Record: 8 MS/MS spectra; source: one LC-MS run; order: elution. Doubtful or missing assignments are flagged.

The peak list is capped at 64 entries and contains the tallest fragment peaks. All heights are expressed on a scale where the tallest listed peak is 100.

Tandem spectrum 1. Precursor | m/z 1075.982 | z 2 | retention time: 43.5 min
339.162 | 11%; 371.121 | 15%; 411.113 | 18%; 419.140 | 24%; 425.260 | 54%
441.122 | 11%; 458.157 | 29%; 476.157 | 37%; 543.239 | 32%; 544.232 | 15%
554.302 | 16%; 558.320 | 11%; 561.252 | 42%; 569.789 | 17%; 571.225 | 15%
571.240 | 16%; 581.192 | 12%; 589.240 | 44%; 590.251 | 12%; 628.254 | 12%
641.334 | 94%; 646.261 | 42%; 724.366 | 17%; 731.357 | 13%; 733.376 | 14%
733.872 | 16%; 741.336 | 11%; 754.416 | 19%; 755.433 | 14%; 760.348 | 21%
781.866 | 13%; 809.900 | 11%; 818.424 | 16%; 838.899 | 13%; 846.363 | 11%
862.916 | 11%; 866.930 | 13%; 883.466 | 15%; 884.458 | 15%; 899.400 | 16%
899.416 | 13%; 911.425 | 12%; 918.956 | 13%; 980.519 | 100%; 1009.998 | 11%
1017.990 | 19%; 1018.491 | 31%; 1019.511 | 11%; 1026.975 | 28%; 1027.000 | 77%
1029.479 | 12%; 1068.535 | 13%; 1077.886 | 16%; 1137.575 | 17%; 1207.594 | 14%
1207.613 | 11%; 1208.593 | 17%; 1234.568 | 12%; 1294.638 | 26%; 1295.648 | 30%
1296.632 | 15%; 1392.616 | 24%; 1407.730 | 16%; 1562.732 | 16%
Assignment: SEDSGIGLSASS[+79.9663]PELSEHLR (probable, 85%) or SEDSGIGLSAS[+79.9663]SPELSEHLR (unlikely, 10%)
The fragments leave the site open.
Explained peaks, taking the likeliest candidate:
b4+: 419.140
y3+: 425.260
b5-H2O+: 458.157
b5+: 476.157
y4+: 554.302
a6+: 561.252
b6-H2O+: 571.240
b6+: 589.240
b7-H2O+: 628.254
y5+: 641.334
b7+: 646.261
b8-H2O+: 741.336
y6+: 754.416
y14++: 781.866
y16++: 866.930
y7+: 883.466
b10-H2O+: 899.416
y18-H3PO4++: 918.956
y8+: 980.519
p-H3PO4++: 1027.000
y11-H3PO4+: 1207.613
y10+: 1234.568
y12-H3PO4+: 1294.638
y12-H3PO4+ M+1: 1295.648
y12+: 1392.616
y13-H3PO4+: 1407.730
y14+: 1562.732

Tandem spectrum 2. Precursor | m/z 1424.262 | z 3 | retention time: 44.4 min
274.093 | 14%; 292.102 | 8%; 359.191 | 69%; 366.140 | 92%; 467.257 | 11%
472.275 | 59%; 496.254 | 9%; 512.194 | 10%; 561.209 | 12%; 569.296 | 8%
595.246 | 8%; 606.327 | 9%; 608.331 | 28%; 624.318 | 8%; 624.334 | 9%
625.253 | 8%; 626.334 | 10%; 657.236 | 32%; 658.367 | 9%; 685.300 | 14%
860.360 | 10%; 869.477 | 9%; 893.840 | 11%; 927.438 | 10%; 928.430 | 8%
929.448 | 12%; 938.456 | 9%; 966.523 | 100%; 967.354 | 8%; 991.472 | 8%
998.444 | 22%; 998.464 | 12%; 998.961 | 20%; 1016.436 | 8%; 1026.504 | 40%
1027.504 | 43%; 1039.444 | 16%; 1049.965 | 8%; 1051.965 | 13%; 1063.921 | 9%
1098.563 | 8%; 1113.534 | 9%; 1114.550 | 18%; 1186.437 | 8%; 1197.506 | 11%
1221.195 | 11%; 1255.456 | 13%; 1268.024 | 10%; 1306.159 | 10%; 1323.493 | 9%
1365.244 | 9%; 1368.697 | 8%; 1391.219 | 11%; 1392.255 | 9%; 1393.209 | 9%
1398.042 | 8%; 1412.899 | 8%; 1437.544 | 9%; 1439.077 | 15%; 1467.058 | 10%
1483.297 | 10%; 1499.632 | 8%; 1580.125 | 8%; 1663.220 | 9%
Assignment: APTPVSASSEVSPESQEDSET[+79.9663]PAEEDSGS[+79.9663]EQPPNSVLPDK (unlikely, 20%) or APTPVSASSEVSPES[+79.9663]QEDSETPAEEDSGS[+79.9663]EQPPNSVLPDK (unlikely, 10%) or APTPVSASSEVSPESQEDSETPAEEDS[+79.9663]GS[+79.9663]EQPPNSVLPDK (unlikely, 10%) or APTPVSASSEVSPESQEDS[+79.9663]ETPAEEDSGS[+79.9663]EQPPNSVLPDK (unlikely, 5%)
The fragments leave the site open.
Explained peaks, taking the likeliest candidate:
y3+: 359.191
y4+: 472.275
b7-H2O+: 606.327
b7+: 624.334
y6+: 658.367
y8+: 869.477
b10+: 927.438
y9+: 966.523
b11+: 1026.504
b11+ M+1: 1027.504
b12+: 1113.534

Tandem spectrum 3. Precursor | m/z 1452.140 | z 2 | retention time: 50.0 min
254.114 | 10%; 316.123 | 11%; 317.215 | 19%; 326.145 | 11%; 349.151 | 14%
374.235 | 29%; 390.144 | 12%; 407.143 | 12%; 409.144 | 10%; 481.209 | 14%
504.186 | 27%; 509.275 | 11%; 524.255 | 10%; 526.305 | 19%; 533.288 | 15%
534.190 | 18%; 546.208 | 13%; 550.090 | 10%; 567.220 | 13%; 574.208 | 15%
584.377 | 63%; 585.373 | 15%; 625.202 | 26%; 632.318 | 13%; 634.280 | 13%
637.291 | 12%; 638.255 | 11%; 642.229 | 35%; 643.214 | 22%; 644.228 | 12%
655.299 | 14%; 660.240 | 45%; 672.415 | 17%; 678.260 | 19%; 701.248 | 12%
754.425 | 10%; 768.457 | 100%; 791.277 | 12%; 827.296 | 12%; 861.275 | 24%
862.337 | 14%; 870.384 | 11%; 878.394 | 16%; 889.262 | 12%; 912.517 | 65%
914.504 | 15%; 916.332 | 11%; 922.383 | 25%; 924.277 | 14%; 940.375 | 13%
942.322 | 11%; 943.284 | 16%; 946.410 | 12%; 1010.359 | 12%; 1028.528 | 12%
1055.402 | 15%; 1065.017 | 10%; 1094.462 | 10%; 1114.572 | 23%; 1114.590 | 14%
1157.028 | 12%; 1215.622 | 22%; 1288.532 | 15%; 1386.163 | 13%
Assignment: M[+15.9949]QNNSSPSIS[+79.9663]PNTSFTSDGSPSPLGGIK (possible, 40%) or M[+15.9949]QNNSSPSISPNTS[+79.9663]FTSDGSPSPLGGIK (unlikely, 35%) or M[+15.9949]QNNSSPSISPNT[+79.9663]SFTSDGSPSPLGGIK (unlikely, 15%)
The fragments leave the site open.
Explained peaks, taking the likeliest candidate:
internal NNS: 316.123
y3+: 317.215
b3-CH4SO+: 326.145
y4+: 374.235
b3+: 390.144
b4+: 504.186
internal PSPLGG: 509.275
y6+: 584.377
b6-H2O+: 660.240
b6+: 678.260
y8+: 768.457
b8+: 862.337
y10+: 912.517
y12+: 1114.572
y23++: 1157.028
y13+: 1215.622

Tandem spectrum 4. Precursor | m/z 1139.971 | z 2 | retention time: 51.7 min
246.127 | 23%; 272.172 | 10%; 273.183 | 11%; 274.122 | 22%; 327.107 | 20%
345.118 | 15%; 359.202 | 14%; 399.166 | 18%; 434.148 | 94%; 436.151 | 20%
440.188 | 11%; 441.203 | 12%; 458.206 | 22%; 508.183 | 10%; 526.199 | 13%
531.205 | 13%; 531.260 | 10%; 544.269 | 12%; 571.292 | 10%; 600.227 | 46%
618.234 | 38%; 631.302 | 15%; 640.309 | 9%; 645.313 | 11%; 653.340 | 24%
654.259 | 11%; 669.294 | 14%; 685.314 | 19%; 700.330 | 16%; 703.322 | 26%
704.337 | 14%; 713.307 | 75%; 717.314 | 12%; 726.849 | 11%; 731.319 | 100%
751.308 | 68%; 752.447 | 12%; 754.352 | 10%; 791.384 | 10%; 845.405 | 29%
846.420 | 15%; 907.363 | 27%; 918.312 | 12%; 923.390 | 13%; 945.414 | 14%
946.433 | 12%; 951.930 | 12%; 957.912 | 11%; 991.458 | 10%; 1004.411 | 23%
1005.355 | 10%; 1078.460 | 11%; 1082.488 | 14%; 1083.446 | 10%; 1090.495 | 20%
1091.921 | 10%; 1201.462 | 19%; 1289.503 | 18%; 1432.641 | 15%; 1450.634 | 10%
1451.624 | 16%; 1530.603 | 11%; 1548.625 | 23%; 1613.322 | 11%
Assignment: C[+57.0215]IC[+57.0215]PSLPYSPVSS[+79.9663]PQS[+79.9663]SPR (probable, 85%) or C[+57.0215]IC[+57.0215]PSLPYSPVSS[+79.9663]PQSS[+79.9663]PR (unlikely, 15%)
The fragments leave the site open.
Explained peaks, taking the likeliest candidate:
a2+: 246.127
y2+: 272.172
b2+: 274.122
y3+: 359.202
b3+: 434.148
internal IC[+57.0215]PS: 458.206
y4-H2O+: 508.183
y4+: 526.199
b4+: 531.205
b5-H2O+: 600.227
b5+: 618.234
internal PYSPVS: 631.302
y6-H3PO4+: 653.340
y5+: 654.259
a6+: 703.322
b6-H2O+: 713.307
b6+: 731.319
y6+: 751.308
y8-H3PO4+: 907.363
y7+: 918.312
y16++: 923.390
y8+: 1005.355
b9+: 1078.460
y10+: 1201.462
y13-H3PO4+: 1450.634
y13-H2O+: 1530.603
y13+: 1548.625

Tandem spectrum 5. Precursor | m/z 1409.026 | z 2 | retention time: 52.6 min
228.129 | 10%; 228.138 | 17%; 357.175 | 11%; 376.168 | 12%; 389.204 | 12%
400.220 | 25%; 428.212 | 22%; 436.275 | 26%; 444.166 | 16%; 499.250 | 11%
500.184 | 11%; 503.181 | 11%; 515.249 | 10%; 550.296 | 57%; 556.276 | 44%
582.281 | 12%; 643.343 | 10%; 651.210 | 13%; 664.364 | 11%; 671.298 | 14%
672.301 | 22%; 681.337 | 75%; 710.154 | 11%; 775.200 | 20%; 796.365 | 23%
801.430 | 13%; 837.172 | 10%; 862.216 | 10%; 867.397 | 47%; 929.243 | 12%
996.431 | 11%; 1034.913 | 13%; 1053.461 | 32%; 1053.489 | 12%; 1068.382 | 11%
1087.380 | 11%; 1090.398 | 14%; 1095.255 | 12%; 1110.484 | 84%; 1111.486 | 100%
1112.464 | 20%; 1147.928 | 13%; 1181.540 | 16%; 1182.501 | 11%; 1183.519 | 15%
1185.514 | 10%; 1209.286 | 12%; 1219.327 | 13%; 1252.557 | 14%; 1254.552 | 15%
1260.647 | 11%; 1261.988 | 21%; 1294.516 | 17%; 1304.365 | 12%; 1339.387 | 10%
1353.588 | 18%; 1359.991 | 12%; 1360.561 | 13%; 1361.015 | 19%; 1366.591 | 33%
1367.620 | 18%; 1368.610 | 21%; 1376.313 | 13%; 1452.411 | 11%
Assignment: VQEAQDSDS[+79.9663]DS[+79.9663]EGGAAGGEADMDFLR (unlikely, 35%) or VQEAQDS[+79.9663]DS[+79.9663]DSEGGAAGGEADMDFLR (unlikely, 35%) or VQEAQDS[+79.9663]DSDS[+79.9663]EGGAAGGEADMDFLR (unlikely, 30%)
The fragments leave the site open.
Explained peaks, taking the likeliest candidate:
b2+: 228.138
b3+: 357.175
a4+: 400.220
b4+: 428.212
y4+: 550.296
b5+: 556.276
b6+: 671.298
y5+: 681.337
y6+: 796.365
y7+: 867.397
y8+: 996.431
y9+: 1053.461
y10+: 1110.484
y10+ M+1: 1111.486
y12+: 1252.557
b11-H2O+: 1304.365
y14+: 1366.591

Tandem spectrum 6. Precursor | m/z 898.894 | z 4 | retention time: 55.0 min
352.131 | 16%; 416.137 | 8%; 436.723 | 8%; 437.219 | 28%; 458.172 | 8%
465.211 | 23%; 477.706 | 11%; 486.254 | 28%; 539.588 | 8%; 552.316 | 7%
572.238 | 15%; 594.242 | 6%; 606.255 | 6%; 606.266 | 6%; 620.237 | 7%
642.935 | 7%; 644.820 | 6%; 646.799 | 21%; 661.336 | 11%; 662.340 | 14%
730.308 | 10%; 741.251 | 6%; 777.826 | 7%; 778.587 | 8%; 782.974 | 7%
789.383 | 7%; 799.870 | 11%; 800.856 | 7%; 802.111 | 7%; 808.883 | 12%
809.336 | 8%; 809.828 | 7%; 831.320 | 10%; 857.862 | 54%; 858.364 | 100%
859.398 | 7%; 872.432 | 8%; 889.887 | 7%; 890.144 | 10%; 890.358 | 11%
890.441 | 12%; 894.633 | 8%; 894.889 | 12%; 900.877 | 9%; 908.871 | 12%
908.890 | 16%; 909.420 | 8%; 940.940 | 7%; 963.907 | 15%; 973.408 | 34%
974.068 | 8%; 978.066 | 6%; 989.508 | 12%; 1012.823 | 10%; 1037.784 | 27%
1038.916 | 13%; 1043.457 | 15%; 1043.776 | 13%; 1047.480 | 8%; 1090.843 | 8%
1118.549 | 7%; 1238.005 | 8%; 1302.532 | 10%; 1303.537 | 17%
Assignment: MGYLPVQTVLEGDNMETPASS[+79.9663]PQLSHDDTHSR (likely, 70%) or MGYLPVQTVLEGDNMETPAS[+79.9663]SPQLSHDDTHSR (unlikely, 20%)
The fragments leave the site open.
Explained peaks, taking the likeliest candidate:
b3+: 352.131
internal EGDN: 416.137
a4+: 437.219
b4+: 465.211
y8++: 477.706
y15+++: 572.238
y11++: 646.799
b6+: 661.336
y6+: 730.308
b7+: 789.383
y15-H3PO4++: 808.883
y14++: 809.336
y15++: 857.862
y15++ M+1: 858.364
y16-H3PO4++: 859.398
b8-H2O+: 872.432
b8+: 890.441
p-NH3++++: 894.633
p-NH3++++ M+1: 894.889
y17-H2O++: 963.907
b9+: 989.508
y28+++: 1043.457
y23++: 1302.532

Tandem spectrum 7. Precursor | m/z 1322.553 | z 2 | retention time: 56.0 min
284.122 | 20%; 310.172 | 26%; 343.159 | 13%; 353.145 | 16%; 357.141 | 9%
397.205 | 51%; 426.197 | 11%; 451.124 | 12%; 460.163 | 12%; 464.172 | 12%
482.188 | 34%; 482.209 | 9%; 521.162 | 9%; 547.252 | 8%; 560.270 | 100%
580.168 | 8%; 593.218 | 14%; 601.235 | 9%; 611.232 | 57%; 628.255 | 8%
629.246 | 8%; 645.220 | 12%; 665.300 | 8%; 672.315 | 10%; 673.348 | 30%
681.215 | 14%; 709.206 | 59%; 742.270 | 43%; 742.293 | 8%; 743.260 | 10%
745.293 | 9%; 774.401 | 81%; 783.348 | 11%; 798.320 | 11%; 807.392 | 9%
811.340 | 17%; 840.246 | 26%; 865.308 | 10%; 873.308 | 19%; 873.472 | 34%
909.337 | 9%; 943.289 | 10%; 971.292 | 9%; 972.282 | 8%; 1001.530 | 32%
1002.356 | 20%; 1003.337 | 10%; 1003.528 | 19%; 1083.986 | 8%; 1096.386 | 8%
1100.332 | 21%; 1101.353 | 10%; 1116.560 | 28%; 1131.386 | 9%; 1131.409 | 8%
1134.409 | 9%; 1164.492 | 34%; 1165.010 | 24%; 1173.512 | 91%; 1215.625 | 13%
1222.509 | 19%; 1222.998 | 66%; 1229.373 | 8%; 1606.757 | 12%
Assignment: SLPGES[+79.9663]EEMMEEVDQVTLYSYK (probable, 95%) or S[+79.9663]LPGESEEMMEEVDQVTLYSYK (unlikely, 5%)
The fragments leave the site open.
Explained peaks, taking the likeliest candidate:
internal PGE: 284.122
y2+: 310.172
internal VDQ: 343.159
y3+: 397.205
internal PGES[+79.9663]: 451.124
y4+: 560.270
internal PGES[+79.9663]E: 580.168
y5+: 673.348
internal PGES[+79.9663]EE: 709.206
y6+: 774.401
b8-H3PO4+: 811.340
y7+: 873.472
b8+: 909.337
y8+: 1001.530
y9+: 1116.560
y20-H3PO4++: 1173.512
y10+: 1215.625
y20++: 1222.509

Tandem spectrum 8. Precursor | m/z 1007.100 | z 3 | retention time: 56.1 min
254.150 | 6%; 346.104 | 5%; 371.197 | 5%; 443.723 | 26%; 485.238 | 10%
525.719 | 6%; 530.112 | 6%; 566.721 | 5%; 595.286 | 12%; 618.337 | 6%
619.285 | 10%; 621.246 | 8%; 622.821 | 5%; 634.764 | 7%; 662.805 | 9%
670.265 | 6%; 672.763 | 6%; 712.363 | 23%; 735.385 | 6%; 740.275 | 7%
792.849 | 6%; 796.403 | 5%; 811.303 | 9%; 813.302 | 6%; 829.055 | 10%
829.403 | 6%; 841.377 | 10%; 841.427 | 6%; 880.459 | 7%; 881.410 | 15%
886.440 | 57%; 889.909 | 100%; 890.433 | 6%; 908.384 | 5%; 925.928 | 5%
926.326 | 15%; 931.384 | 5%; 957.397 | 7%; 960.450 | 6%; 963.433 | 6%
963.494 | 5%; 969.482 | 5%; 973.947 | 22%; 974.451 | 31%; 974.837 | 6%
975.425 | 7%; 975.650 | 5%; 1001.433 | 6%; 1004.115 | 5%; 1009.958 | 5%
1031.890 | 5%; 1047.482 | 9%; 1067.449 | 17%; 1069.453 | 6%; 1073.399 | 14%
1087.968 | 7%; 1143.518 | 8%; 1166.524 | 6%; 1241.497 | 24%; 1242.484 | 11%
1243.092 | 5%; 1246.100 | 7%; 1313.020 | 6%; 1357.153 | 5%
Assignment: NM[+15.9949]TS[+79.9663]PIADFPAPPPYSAVT[+79.9663]PPPDAFSR (probable, 90%) or NM[+15.9949]T[+79.9663]SPIADFPAPPPYSAVT[+79.9663]PPPDAFSR (unlikely, 5%)
The fragments leave the site open.
Explained peaks, taking the likeliest candidate:
b3-NH3+: 346.104
y8++: 443.723
y9-H3PO4++: 485.238
y9-NH3++: 525.719
y5+: 595.286
y11++: 619.285
y12++: 662.805
b6+: 740.275
y14++: 792.849
b7+: 811.303
y15++: 841.377
y16-NH3++: 881.410
y8+: 886.440
y16++: 889.909
b8+: 926.326
y9-H3PO4+: 969.482
y18++: 973.947
p-H3PO4+++: 974.451
b9-H3PO4+: 975.425
p-NH3+++: 1001.433
y19++: 1047.482
y9+: 1067.449
b9+: 1073.399
b11-H3PO4+: 1143.518
y10+: 1166.524
b11+: 1241.497

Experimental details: Material from Homo sapiens was analysed. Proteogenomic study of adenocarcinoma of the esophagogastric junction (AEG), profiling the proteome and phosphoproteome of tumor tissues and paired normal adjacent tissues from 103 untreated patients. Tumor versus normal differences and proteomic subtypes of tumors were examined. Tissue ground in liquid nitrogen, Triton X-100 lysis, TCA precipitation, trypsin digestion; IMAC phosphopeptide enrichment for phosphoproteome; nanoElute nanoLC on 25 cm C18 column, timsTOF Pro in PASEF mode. Proteins were proteolysed with trypsin.